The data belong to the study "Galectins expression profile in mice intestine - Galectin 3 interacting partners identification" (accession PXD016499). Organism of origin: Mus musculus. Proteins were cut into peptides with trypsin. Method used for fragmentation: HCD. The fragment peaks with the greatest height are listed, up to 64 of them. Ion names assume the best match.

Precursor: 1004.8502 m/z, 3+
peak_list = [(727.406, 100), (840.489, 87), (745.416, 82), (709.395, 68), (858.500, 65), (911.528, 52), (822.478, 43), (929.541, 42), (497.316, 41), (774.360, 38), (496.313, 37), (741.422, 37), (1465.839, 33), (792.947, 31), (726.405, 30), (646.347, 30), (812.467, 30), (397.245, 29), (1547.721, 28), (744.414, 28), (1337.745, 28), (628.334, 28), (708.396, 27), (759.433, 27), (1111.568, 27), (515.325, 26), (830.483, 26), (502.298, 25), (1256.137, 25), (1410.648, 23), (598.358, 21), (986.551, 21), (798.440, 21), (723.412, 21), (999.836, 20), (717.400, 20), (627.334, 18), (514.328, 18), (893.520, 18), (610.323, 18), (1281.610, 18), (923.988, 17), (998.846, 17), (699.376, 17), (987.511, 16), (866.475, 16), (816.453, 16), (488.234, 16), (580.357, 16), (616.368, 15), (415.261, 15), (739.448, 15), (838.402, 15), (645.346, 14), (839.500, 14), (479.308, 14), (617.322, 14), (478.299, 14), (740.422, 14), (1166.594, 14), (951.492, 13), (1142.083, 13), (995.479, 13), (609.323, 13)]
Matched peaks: 502.298 = y5 | 617.322 = y6 +D | 1166.594 = y10 | 1281.610 = y11 +D | 1410.648 = y12 +E | 1547.721 = y13 +H | 774.360 = y13²⁺ | 838.402 = y14²⁺ +K | 951.492 = y16²⁺ +LL | 1111.568 = b10 | 1337.745 = b12 +LL | 1465.839 = b13 +K | 866.475 = b15²⁺ +HE | 923.988 = b16²⁺ +D | 1142.083 = b19²⁺ +C[+57.0215]YI | 1256.137 = b21²⁺ +LD | 792.947 = b14-H2O²⁺ | 995.479 = b17-NH3²⁺ | 998.846 = precursor-H2O³⁺
Proposed peptide: EVATRPLTQDLLKHEDC[+57.0215]YILDQGGLK (confidence 0.90)
Elemental formula: C131H214N36O43S | Monoisotopic mass: 3011.5386 Da | Mass error: -3.3 ppm | Cleavages seen: 9 of 25 | Taxon: Mus musculus | Order not shown by the fragments: E1-D10, C17-I19, Q22-K26